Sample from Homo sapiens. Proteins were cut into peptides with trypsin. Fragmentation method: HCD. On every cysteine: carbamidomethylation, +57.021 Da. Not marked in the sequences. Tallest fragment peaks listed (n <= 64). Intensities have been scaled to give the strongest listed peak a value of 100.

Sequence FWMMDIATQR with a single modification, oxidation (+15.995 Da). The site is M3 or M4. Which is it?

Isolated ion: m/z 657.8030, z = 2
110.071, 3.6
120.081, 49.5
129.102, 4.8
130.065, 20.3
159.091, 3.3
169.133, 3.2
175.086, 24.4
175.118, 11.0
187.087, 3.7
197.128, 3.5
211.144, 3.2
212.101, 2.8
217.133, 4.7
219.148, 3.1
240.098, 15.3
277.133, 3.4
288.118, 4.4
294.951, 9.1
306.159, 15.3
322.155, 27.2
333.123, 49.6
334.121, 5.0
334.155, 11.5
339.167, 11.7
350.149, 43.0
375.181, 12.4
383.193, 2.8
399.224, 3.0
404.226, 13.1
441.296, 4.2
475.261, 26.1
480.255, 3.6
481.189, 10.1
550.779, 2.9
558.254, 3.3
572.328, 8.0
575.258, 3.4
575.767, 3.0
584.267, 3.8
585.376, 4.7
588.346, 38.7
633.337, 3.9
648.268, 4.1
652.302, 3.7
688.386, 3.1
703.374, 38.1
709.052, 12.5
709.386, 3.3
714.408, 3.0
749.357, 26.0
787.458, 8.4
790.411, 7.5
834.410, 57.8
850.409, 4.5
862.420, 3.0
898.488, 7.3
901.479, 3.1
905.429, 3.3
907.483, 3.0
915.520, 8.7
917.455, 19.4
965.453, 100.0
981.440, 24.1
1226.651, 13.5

A fit to b3 at 481.189 and y7 at 834.410 is obtained with M3 and not with M4. The modification is on M3: FWM(+15.99)MDIATQR.

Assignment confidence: high
Could also be: FW(+15.99)MMDIATQR [very low]
Ion assignments, taking the likeliest candidate: 120.081 (immonium F) | 159.091 (immonium W) | 175.118 (y1) | 306.159 (a2) | 334.155 (b2) | 404.226 (y3) | 475.261 (y4) | 481.189 (b3) | 575.258 (y9-H2O^2) | 584.267 (y9^2) | 588.346 (y5) | 703.374 (y6) | 834.410 (y7) | 917.455 (y8-CH4SO) | 981.440 (y8)